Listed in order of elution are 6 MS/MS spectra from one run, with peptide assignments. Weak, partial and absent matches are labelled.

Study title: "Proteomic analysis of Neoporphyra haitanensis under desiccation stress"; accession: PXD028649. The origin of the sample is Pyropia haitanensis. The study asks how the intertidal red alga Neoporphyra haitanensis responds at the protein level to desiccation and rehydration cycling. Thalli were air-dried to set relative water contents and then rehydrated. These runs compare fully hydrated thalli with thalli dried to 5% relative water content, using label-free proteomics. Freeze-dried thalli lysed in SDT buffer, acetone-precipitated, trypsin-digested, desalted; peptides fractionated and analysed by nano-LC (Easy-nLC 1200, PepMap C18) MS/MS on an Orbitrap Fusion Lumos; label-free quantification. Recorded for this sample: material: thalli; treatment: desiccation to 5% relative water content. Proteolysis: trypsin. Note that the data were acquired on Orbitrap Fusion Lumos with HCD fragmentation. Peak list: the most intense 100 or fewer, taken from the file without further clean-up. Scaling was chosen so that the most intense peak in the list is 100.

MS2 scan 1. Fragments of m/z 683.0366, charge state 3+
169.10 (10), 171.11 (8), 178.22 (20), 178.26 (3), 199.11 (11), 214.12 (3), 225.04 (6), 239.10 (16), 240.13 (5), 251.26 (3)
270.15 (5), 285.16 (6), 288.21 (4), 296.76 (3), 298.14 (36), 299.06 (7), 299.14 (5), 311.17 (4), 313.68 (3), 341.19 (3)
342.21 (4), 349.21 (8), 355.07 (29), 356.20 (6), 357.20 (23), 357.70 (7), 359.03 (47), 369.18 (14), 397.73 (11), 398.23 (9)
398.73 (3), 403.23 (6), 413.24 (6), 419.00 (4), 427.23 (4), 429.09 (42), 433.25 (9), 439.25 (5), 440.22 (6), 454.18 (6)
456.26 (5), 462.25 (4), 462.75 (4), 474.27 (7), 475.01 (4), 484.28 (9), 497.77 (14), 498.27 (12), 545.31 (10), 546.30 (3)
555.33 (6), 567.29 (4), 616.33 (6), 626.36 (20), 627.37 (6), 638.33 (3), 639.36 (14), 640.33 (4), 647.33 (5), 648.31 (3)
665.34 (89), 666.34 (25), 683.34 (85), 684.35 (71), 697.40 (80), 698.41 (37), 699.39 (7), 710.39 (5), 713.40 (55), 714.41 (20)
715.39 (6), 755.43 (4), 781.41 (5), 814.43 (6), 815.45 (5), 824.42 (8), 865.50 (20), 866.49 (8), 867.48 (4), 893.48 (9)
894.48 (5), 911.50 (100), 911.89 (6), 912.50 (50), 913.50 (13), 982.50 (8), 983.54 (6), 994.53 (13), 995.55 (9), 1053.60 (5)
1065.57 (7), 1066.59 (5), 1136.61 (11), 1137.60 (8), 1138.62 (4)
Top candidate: AAAAAPAAGAPATAAPATAPAGAGAK via the M+2 peak
Match confidence: possible
Alternative assignments: none close
Marked peaks: 214.12 -> b3, 285.16 -> b4, 356.20 -> b5, 403.23 -> y5, 456.26 -> y11^2, 474.27 -> y6, 814.43 -> y10, 893.48 -> y11-H2O, 894.48 -> y11-H2O isotope, 911.50 -> y11, 912.50 -> y11 isotope, 913.50 -> y11 2nd isotope, 1136.61 -> y14-H2O, 1137.60 -> y14-H2O isotope

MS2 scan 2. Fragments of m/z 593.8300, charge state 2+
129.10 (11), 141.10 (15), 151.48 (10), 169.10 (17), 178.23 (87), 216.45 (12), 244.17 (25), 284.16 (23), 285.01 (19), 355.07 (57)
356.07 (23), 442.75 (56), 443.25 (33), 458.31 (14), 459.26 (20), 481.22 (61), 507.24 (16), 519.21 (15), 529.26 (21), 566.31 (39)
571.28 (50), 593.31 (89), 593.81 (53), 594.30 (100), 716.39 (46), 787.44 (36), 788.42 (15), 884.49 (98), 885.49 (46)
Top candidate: STLPAGTVSGAPK via the M+1 peak
Match confidence: probable
Alternative assignments: none close
Marked peaks: 129.10 -> y1-H2O, 244.17 -> y2, 284.16 -> b3-H2O, 442.75 -> y10^2, 459.26 -> y5, 716.39 -> y8, 787.44 -> y9, 884.49 -> y10, 885.49 -> y10 isotope

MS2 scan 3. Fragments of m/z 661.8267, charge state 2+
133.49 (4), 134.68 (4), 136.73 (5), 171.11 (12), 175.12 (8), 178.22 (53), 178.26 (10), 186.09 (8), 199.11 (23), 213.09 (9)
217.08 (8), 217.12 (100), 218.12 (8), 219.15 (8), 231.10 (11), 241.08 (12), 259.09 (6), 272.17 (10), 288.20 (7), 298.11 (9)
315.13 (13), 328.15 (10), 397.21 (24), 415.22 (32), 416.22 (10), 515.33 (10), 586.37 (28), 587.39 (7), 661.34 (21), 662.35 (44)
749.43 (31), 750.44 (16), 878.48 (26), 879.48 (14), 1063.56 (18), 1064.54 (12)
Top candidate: EEGQEYAQVLR via the M+1 peak
Match confidence: confident
Alternative assignments: none close
Marked peaks: 175.12 -> y1, 231.10 -> a2, 241.08 -> b2-H2O, 259.09 -> b2, 288.20 -> y2, 315.13 -> int EGQ, 515.33 -> y4, 586.37 -> y5, 749.43 -> y6, 750.44 -> y6 isotope, 878.48 -> y7, 879.48 -> y7 isotope, 1063.56 -> y9

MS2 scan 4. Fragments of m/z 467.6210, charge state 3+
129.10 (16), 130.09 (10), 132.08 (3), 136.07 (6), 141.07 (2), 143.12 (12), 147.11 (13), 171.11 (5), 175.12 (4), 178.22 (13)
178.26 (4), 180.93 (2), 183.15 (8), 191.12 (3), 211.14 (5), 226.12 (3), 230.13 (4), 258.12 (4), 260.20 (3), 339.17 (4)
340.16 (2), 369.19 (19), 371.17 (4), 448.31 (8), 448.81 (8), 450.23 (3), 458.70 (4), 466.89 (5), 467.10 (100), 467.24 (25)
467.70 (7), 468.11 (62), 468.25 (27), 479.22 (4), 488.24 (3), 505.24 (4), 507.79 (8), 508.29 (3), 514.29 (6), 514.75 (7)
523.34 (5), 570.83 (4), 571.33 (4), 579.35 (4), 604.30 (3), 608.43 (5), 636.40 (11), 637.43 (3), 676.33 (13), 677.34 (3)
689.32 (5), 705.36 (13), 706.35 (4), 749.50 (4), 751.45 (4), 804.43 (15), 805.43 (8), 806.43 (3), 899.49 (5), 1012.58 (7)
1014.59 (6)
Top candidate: KNFDLRPGVLIK via the M+1 peak
Match confidence: probable
Alternative assignments: none close
Marked peaks: 129.10 -> y1-H2O, 130.09 -> y1-NH3, 147.11 -> y1, 226.12 -> b2-NH3, 260.20 -> y2, 448.31 -> y8^2, 505.24 -> b4, 514.29 -> b9^2, 570.83 -> b10^2, 571.33 -> b10^2 isotope, 579.35 -> y10^2

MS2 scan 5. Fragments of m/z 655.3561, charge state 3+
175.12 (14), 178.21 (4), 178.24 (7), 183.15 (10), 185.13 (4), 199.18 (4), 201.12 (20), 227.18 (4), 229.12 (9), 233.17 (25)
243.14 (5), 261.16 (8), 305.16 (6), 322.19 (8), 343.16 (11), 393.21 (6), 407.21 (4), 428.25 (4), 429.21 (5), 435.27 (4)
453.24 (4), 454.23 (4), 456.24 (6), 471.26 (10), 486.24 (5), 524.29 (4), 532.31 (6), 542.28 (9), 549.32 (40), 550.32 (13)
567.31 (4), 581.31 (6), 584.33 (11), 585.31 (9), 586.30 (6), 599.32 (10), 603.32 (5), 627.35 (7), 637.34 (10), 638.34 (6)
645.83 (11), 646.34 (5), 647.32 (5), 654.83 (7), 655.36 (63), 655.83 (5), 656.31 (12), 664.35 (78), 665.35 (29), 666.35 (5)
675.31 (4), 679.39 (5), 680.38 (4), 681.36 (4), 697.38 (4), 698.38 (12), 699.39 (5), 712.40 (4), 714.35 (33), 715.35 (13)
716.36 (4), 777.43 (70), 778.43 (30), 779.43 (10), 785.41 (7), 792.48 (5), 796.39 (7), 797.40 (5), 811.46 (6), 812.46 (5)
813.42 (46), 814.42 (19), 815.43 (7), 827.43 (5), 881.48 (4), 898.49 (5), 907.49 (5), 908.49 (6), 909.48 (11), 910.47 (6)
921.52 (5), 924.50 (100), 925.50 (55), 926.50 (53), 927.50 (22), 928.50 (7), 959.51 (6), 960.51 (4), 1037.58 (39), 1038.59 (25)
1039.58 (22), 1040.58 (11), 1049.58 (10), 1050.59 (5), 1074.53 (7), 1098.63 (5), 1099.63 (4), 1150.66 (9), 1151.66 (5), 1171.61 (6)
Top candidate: DINKQDVLLFIDNIFR via the M+1 peak
Match confidence: possible
Alternative assignments: none close
Marked peaks: 175.12 -> y1, 199.18 -> int LL-CO, 201.12 -> a2, 227.18 -> int LL, 229.12 -> b2, 233.17 -> int LF-CO, 261.16 -> int LF, 305.16 -> y2-NH3, 322.19 -> y2, 343.16 -> b3, 407.21 -> b7^2, 435.27 -> y3, 454.23 -> b4-NH3, 456.24 -> int QDVL, 471.26 -> b4, 549.32 -> y4, 550.32 -> y4 isotope, 581.31 -> b5-H2O, 585.31 -> b10-NH3^2, 599.32 -> b5, 646.34 -> y5-H2O, 647.32 -> y5-NH3, 664.35 -> y5, 665.35 -> y5 isotope, 666.35 -> y5 2nd isotope, 714.35 -> b6, 715.35 -> b6 isotope, 777.43 -> y6, 778.43 -> y6 isotope, 779.43 -> y6 2nd isotope, 796.39 -> b7-NH3, 797.40 -> b7-NH3 isotope, 813.42 -> b7, 814.42 -> b7 isotope, 908.49 -> b8-H2O, 909.48 -> b8-NH3, 924.50 -> y7, 925.50 -> y7 isotope, 926.50 -> y7 2nd isotope, 927.50 -> y7 3rd isotope, 1037.58 -> y8, 1038.59 -> y8 isotope, 1039.58 -> y8 2nd isotope, 1040.58 -> y8 3rd isotope, 1150.66 -> y9, 1151.66 -> y9 isotope

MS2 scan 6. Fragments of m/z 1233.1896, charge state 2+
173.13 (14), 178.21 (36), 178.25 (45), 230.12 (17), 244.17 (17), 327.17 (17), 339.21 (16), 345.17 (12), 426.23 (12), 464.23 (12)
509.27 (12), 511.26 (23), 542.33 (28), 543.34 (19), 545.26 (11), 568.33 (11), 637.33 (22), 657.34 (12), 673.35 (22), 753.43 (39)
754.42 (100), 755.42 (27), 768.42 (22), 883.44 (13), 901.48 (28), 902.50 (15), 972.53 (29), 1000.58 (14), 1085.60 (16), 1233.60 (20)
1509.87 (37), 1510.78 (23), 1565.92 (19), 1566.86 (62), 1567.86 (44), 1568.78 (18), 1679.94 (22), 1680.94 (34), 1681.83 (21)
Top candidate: SIGSVTQIIGPVLDIAFPN(deam)GQLPK
Match confidence: probable
Alternative assignments: none close
Marked peaks: 173.13 -> a2, 230.12 -> int TQ, 244.17 -> y2, 327.17 -> b4-H2O, 345.17 -> b4, 426.23 -> b5-H2O, 511.26 -> int PN(deam)GQL, 542.33 -> y5, 543.34 -> y5 isotope, 673.35 -> b7, 754.42 -> y7, 755.42 -> y7 isotope, 768.42 -> b8-H2O, 901.48 -> y8, 972.53 -> y9, 1085.60 -> y10, 1566.86 -> y15, 1567.86 -> y15 isotope, 1679.94 -> y16, 1680.94 -> y16 isotope